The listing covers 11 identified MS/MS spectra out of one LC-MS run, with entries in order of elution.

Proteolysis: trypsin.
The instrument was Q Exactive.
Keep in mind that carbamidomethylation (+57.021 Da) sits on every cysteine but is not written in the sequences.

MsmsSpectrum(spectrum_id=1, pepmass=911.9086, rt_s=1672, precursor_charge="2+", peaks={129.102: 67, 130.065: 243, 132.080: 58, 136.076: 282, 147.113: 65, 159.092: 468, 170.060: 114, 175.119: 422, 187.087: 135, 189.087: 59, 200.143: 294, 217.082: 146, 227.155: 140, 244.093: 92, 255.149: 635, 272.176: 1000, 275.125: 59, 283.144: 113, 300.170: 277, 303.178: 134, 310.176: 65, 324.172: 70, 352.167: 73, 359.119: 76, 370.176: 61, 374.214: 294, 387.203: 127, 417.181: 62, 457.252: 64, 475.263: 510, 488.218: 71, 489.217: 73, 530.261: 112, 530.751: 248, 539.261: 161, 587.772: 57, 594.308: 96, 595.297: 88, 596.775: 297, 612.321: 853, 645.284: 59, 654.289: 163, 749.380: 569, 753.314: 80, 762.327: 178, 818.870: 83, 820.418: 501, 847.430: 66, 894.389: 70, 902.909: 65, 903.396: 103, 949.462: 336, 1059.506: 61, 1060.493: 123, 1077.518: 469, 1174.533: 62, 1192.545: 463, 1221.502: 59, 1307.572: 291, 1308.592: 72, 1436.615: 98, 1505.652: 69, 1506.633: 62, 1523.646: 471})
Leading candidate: WLSEDN(deam)QEAHHTAQR [0.99]
Molecular formula: C76H111N25O28; Cleavages seen: 14 of 14
Assignments: a2 = 272.176, y5 = 612.321, y6 = 749.380, y4 = 475.263, y7 = 820.418, y13 = 1523.646, y9 = 1077.518, immonium W = 159.092, y10 = 1192.545, y1 = 175.119, y8 = 949.462, y10^2 = 596.775, y3 = 374.214, y11 = 1307.572, b2 = 300.170, y9-17^2 = 530.751, y13^2 = 762.327, y11^2 = 654.289, y9^2 = 539.261, int(SE) = 217.082, y2 = 303.178, b3 = 387.203, y9-17 = 1060.493, y9-18^2 = 530.261, parent-17^2 = 903.396, y12 = 1436.615, y5-18 = 594.308, int(N(deam)Q) = 244.093, y5-17 = 595.297, y14^2 = 818.870, y13-18^2 = 753.314, int(DN(deam)Q) = 359.119, parent-18^2 = 902.909, y4-18 = 457.252, y10-18 = 1174.533, y13-17 = 1506.633, y9-18 = 1059.506, int(HH) = 275.125, y11-18^2 = 645.284, int(SE-28) = 189.087, y10-18^2 = 587.772

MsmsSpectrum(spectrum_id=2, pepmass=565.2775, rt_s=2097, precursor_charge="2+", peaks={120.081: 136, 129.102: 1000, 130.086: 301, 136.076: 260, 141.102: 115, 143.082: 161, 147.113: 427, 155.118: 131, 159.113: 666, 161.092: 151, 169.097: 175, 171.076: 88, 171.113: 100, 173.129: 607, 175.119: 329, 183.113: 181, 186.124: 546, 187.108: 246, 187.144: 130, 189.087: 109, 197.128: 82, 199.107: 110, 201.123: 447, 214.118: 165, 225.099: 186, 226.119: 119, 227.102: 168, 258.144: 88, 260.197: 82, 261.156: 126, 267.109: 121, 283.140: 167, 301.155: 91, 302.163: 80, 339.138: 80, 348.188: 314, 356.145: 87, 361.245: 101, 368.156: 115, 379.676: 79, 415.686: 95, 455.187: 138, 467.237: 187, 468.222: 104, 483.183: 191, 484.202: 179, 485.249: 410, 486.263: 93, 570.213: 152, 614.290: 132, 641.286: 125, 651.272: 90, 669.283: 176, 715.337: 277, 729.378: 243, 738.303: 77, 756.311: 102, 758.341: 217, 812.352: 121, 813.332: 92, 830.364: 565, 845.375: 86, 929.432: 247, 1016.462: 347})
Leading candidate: ISVDTEHSNK [0.99]
Molecular formula: C46H76N14O19; Cleavages seen: 9 of 9; Peptide ends: one end was not made by the enzyme
Assignments: y1-18 = 129.102, a2 = 173.129, y7 = 830.364, b2 = 201.123, y1 = 147.113, y4 = 485.249, y9 = 1016.462, y3 = 348.188, y1-17 = 130.086, y6 = 715.337, y8 = 929.432, int(DTEH) = 483.183, y4-18 = 467.237, b2-18 = 183.113, int(TEHS) = 455.187, y5 = 614.290, y2 = 261.156, y7-18 = 812.352, int(TEH) = 368.156, y4-17 = 468.222, y7^2 = 415.686, y7-17 = 813.332

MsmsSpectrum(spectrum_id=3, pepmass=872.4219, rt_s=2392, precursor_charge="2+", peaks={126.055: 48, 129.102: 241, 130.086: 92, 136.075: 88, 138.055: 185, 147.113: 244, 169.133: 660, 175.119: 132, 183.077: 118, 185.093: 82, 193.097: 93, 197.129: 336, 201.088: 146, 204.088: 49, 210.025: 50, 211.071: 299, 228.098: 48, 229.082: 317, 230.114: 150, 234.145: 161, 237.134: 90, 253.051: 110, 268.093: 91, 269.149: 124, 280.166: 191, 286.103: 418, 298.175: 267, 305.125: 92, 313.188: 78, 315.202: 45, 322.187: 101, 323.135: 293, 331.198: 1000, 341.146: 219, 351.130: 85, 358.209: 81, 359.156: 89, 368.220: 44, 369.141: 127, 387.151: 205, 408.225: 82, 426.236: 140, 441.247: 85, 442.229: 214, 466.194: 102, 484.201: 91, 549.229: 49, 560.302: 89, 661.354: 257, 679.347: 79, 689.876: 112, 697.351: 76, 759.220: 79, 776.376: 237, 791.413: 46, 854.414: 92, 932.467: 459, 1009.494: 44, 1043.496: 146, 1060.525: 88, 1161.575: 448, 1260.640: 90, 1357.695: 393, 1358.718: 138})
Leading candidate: (ac)-ADGTPVTQGVDTTQPSK [0.85]
Molecular formula: C72H118N20O30; Cleavages seen: 13 of 16
Assignments: y3 = 331.198, int(PV-28) = 169.133, y9 = 932.467, y11 = 1161.575, b3 = 286.103, y13 = 1357.695, int(PV) = 197.129, b2 = 229.082, b2-18 = 211.071, int(TPV) = 298.175, y6 = 661.354, y1 = 147.113, y1-18 = 129.102, y7 = 776.376, y4-17 = 442.229, b4 = 387.151, int(TPV-18) = 280.166, y2 = 234.145, int(TQ) = 230.114, y10-17 = 1043.496, a2 = 201.088, int(PVTQ) = 426.236, b4-18 = 369.141, b5-18 = 466.194, y1-17 = 130.086, b5 = 484.201, b3-18 = 268.093, y12 = 1260.640, a4 = 359.156, y5 = 560.302, y10 = 1060.525, y4-18 = 441.247, int(PS) = 185.093, y13^2 = 679.347, y3-18 = 313.188

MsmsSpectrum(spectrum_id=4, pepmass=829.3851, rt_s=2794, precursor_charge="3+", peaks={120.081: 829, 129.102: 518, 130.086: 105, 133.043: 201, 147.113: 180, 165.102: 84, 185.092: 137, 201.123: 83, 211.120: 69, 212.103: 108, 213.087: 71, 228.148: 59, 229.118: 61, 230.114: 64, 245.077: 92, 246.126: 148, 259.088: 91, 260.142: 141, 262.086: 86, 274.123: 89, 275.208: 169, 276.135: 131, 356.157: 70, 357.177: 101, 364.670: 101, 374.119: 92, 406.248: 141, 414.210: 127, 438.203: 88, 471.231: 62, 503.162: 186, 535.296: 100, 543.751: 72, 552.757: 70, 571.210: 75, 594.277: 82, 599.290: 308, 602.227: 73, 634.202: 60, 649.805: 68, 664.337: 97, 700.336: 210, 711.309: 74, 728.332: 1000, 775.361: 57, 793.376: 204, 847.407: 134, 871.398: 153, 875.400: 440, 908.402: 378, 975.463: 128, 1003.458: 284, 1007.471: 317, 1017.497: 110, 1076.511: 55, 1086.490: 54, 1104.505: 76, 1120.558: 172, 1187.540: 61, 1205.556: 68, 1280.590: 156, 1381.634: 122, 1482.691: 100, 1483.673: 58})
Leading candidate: ARGEGQEFQTTCLVDEEEMKK with an M+1 precursor [0.99]
Molecular formula: C102H165N29O39S2; Cleavages seen: 18 of 20
Assignments: b7 = 728.332, immonium F = 120.081, y1-18 = 129.102, b8 = 875.400, y7 = 908.402, y8 = 1007.471, b6 = 599.290, b9 = 1003.458, a7 = 700.336, y6 = 793.376, immonium C(cam) = 133.043, int(DEEE) = 503.162, y1 = 147.113, y9 = 1120.558, y2 = 275.208, y10 = 1280.590, int(CL-28) = 246.126, y3 = 406.248, int(MK) = 260.142, a8 = 847.407, int(FQ) = 276.135, a9 = 975.463, b4 = 414.210, y11 = 1381.634, int(QT-18) = 212.103, y1-17 = 130.086, b7^2 = 364.670, y12 = 1482.691, y4 = 535.296, y5 = 664.337, int(DEE) = 374.119, int(DE) = 245.077, int(CL) = 274.123, b8^2 = 438.203, int(TC) = 262.086, b11-18^2 = 594.277, b10 = 1104.505, b7-17 = 711.309, b10-18^2 = 543.751, b7-17^2 = 356.157, b10^2 = 552.757, b2-17 = 211.120, b11 = 1205.556, int(QT) = 230.114, b5 = 471.231, b11-18 = 1187.540, b2 = 228.148, y6-18 = 775.361, a10 = 1076.511, b10-18 = 1086.490

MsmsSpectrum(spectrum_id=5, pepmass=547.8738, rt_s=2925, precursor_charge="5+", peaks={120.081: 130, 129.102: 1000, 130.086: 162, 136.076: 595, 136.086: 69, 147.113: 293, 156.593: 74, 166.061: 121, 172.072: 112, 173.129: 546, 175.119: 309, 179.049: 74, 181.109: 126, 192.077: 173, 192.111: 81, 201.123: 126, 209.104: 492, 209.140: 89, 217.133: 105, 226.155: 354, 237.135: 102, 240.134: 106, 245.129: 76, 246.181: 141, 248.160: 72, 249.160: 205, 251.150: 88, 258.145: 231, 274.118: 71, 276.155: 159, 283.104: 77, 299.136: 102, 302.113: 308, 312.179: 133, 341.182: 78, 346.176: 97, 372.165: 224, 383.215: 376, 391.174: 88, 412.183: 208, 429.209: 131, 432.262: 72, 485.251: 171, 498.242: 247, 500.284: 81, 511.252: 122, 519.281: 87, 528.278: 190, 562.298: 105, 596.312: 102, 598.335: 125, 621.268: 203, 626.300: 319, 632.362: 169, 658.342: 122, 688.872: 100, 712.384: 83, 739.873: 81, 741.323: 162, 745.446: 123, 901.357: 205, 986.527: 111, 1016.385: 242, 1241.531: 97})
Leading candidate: KEGNVPFTLHVATVPKN(deam)CDGADAHR with an M+1 precursor [0.90]
Molecular formula: C117H184N36O38S; Cleavages seen: 14 of 24
Assignments: y3 = 383.215, y6 = 626.300, y1 = 175.119, y4 = 498.242, y9 = 1016.385, b2 = 258.145, b4-17 = 412.183, y8 = 901.357, y11^2 = 621.268, b5 = 528.278, b9-17^2 = 485.251, y7 = 741.323, y2 = 312.179, b4 = 429.209, immonium F = 120.081, b5-17 = 511.252, b9 = 986.527, b2-18 = 240.134, b10^2 = 562.298, b13-18^2 = 688.872, y11 = 1241.531, int(PFT) = 346.176, a5 = 500.284, y3^2 = 192.111, int(PKN(deam)) = 341.182, y2^2 = 156.593

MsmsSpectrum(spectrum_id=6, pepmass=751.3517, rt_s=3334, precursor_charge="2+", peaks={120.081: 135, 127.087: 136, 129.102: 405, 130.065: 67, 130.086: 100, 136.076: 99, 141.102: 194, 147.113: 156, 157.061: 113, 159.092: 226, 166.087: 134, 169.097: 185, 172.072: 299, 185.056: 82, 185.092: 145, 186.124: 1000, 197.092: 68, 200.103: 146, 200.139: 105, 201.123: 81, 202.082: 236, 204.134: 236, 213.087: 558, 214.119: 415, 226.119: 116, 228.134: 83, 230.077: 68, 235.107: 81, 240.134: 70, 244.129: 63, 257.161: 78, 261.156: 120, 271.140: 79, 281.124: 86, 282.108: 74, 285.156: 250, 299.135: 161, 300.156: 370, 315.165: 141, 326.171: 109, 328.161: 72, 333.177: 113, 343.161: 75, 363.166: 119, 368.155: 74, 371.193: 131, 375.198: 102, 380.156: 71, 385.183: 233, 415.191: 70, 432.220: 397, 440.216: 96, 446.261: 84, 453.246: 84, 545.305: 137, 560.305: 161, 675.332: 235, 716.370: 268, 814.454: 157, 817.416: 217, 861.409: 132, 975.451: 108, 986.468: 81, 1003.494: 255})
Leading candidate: SNPDINWN(deam)NLEGK [0.95]
Molecular formula: C64H96N18O24; Cleavages seen: 10 of 12
Assignments: y2-18 = 186.124, y1-18 = 129.102, int(LEG) = 300.156, y2 = 204.134, b2 = 202.082, y6 = 675.332, immonium W = 159.092, y5 = 560.305, b3 = 299.135, y1 = 147.113, y3-18 = 315.165, y7 = 861.409, y3 = 333.177, int(PDI) = 326.171, y8 = 975.451, y1-17 = 130.086, int(NPDI) = 440.216, b3-18 = 281.124, y4 = 446.261, b2-17 = 185.056, a3 = 271.140, int(DIN) = 343.161, b3-17 = 282.108

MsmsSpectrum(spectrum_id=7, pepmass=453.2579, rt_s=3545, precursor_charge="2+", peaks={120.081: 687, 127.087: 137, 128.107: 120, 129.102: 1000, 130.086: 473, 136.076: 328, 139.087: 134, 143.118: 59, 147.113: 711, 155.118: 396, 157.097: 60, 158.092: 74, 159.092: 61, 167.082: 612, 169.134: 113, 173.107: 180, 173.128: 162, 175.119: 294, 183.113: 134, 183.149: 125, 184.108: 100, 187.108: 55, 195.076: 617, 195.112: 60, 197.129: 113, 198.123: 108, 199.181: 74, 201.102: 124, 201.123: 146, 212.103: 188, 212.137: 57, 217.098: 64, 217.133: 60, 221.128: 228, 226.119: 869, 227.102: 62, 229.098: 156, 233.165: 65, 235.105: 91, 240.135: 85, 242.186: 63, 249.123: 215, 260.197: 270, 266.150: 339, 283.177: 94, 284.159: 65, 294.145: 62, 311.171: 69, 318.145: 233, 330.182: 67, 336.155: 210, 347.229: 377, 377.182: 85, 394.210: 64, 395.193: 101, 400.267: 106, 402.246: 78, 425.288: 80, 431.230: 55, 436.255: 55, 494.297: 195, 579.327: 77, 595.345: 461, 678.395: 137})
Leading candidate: (+26)-QGVTFSLK [0.85]
Cleavages seen: 6 of 7
Assignments: y1-18 = 129.102, y1 = 147.113, immonium F = 120.081, b2-17 = 195.076, y1-17 = 130.086, y5 = 595.345, y3 = 347.229, y2 = 260.197, int(TFS-18) = 318.145, int(TFS) = 336.155, y4 = 494.297, b2 = 212.103, a1 = 127.087, b4-17 = 395.193, a2 = 184.108, a3 = 283.177, b3 = 311.171, b4-18 = 394.210, y2-18 = 242.186, b3-17 = 294.145

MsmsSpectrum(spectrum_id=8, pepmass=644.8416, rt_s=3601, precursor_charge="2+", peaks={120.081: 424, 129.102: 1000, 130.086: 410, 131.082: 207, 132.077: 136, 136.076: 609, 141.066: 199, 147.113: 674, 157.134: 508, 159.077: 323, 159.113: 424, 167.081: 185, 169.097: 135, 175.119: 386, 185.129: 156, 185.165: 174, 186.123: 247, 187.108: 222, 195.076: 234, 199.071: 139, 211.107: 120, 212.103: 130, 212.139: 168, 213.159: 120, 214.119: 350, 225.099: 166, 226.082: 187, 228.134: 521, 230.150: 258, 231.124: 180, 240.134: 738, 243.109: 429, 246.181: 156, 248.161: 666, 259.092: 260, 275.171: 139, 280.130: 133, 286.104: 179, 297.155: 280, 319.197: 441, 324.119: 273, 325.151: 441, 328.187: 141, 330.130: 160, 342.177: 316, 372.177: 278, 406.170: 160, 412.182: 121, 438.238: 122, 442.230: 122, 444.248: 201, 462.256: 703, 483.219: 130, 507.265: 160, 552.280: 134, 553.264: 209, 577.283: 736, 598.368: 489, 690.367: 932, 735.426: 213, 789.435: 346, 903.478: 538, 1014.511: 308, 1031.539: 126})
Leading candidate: ASVQNVLDE(me)ATK [0.90]
Molecular formula: C54H93N15O21; Cleavages seen: 10 of 11
Assignments: y1-18 = 129.102, y6 = 690.367, b3-18 = 240.134, y5 = 577.283, y4 = 462.256, y1 = 147.113, y2 = 248.161, y8 = 903.478, int(VQ) = 228.134, y3 = 319.197, int(QN) = 243.109, int(SV-28) = 159.113, y1-17 = 130.086, int(NV) = 214.119, y7 = 789.435, b2 = 159.077, int(VQN) = 342.177, y9-17 = 1014.511, int(LDE(me)) = 372.177, int(DE(me)) = 259.092, a3 = 230.150, int(NV-28) = 186.123, int(SV) = 187.108, a2 = 131.082, y4-18 = 444.248, b2-18 = 141.066, int(VL-28) = 185.165, int(DE(me)A) = 330.130, y9-18^2 = 507.265, int(VLD) = 328.187, int(SV-18) = 169.097, b5-17 = 483.219, y9 = 1031.539, int(NVLD) = 442.230, int(VL) = 213.159

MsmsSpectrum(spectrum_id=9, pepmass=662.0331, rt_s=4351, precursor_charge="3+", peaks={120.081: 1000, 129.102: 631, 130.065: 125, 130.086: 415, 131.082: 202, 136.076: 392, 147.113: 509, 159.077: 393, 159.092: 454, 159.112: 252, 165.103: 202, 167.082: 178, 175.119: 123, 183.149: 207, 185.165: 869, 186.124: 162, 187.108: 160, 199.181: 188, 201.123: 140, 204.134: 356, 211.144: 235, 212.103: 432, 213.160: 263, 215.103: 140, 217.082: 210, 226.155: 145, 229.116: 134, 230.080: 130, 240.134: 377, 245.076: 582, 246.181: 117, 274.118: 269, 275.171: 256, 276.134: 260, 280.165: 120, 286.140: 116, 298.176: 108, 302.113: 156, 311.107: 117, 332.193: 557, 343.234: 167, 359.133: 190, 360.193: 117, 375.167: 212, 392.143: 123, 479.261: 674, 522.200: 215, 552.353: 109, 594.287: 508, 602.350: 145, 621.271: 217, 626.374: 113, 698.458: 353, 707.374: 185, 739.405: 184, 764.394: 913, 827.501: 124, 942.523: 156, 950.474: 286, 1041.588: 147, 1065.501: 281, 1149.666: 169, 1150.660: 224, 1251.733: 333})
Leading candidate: VLDEFQPLVDEPKNLVK with an M+1 precursor [0.99]
Molecular formula: C91H147N21O28; Cleavages seen: 8 of 16
Assignments: immonium F = 120.081, a2 = 185.165, y1-18 = 129.102, y1 = 147.113, y1-17 = 130.086, y6 = 698.458, y11 = 1251.733, b2 = 213.160, y8 = 942.523, y9 = 1041.588, y7 = 827.501, int(DEF) = 392.143, y2 = 246.181, y11^2 = 626.374, int(PKNLV) = 552.353

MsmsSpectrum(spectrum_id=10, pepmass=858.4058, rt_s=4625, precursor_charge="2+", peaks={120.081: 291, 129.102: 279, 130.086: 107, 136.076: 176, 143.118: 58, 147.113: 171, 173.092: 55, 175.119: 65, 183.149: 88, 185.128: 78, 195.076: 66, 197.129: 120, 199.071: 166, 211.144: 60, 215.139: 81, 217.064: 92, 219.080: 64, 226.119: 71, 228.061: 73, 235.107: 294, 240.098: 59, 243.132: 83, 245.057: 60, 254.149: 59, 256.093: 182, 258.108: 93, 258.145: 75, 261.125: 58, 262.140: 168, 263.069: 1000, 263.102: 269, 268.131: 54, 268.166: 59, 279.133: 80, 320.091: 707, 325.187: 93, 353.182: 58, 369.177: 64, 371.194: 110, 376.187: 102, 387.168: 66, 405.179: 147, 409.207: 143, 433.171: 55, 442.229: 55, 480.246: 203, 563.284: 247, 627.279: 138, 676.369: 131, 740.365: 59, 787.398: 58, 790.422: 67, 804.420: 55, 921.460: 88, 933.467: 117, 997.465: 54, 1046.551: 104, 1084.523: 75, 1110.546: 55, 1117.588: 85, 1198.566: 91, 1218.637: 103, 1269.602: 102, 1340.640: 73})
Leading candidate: DFLAANYMNLQRPY [0.90]
Molecular formula: C78H114N20O22S; Cleavages seen: 8 of 13; Peptide ends: one end was not made by the enzyme
Assignments: a2 = 235.107, immonium F = 120.081, b2 = 263.102, immonium Y = 136.076, y10 = 1269.602, b3 = 376.187, y9 = 1198.566, y7 = 921.460, y2 = 279.133, y8 = 1084.523, y11 = 1340.640, y6 = 790.422, y2-18 = 261.125

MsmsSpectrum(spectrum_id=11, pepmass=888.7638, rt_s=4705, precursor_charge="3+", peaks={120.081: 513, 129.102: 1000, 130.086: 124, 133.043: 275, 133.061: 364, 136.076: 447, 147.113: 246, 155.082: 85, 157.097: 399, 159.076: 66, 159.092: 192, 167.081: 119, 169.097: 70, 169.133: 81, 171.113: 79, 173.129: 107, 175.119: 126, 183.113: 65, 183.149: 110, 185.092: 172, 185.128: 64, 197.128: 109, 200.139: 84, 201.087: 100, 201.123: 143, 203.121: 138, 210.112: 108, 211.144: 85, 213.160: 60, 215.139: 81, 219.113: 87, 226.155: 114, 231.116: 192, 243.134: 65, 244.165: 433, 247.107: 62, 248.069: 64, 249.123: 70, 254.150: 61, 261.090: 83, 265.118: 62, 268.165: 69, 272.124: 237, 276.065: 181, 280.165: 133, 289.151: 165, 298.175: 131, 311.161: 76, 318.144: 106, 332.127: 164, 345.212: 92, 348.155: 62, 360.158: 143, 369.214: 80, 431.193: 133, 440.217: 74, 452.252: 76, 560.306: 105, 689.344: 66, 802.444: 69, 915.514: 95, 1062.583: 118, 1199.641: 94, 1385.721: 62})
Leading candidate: GVDCPSLATYVDWHFLLESQTPK with an M+1 precursor [0.99]
Molecular formula: C121H179N29O37S; Cleavages seen: 11 of 22
Assignments: a2 = 129.102, immonium F = 120.081, immonium Y = 136.076, y2 = 244.165, b2 = 157.097, immonium C(cam) = 133.043, y1 = 147.113, b3 = 272.124, immonium W = 159.092, int(DC) = 276.065, int(PS) = 185.092, int(SL) = 201.123, int(PSL-18) = 280.165, int(PSL) = 298.175, y1-17 = 130.086, int(PS-18) = 167.081, y9 = 1062.583, y2-18 = 226.155, int(SL-28) = 173.129, y5 = 560.306, y8 = 915.514, y10 = 1199.641, y3 = 345.212, int(LE-28) = 215.139, int(PSLA) = 369.214, y6 = 689.344, int(LE) = 243.134, int(SL-18) = 183.113, int(LA) = 185.128, int(DC-28) = 248.069, int(TY-18) = 247.107, y11 = 1385.721, int(TY) = 265.118